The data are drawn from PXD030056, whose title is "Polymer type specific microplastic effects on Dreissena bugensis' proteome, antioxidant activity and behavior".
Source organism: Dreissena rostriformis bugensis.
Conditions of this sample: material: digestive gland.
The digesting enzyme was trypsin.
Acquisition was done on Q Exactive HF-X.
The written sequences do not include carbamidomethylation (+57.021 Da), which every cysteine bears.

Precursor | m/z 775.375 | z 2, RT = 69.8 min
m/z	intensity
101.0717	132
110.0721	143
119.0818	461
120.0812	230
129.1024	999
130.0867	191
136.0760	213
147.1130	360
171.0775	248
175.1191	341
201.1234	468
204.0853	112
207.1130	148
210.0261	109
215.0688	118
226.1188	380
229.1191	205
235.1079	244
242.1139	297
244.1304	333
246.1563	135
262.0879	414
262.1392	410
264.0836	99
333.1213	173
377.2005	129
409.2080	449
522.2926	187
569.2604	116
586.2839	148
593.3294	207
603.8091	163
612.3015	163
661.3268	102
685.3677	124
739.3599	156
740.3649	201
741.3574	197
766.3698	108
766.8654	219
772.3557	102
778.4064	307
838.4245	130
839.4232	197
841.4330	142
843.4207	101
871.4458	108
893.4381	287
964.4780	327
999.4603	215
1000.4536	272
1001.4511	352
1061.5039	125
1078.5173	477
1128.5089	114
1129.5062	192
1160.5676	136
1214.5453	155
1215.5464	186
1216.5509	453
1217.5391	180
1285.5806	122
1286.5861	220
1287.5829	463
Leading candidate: DLDKNADGQALFDK - confident, 99%
PTMs: none | Chemical formula: C66H104N18O25 | Bonds covered: 11 of 13 | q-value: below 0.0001 | Observed mass: 1548.735 Da | Residues the ladder does not order: D1-L2, G8-Q9
What each peak is: 101.07 is immonium Q, 120.08 is immonium F, 129.10 is y1-H2O, 130.09 is y1-NH3, 147.11 is y1, 201.12 is a2, 229.12 is b2, 244.13 is y2-H2O, 262.14 is y2, 409.21 is y3, 522.29 is y4, 569.26 is b5-NH3, 586.28 is b5, 593.33 is y5, 603.81 is y11^2+, 661.33 is y12^2+, 766.37 is parent-H2O^2+, 766.87 is parent-NH3^2+, 778.41 is y7, 893.44 is y8, 964.48 is y9, 1078.52 is y10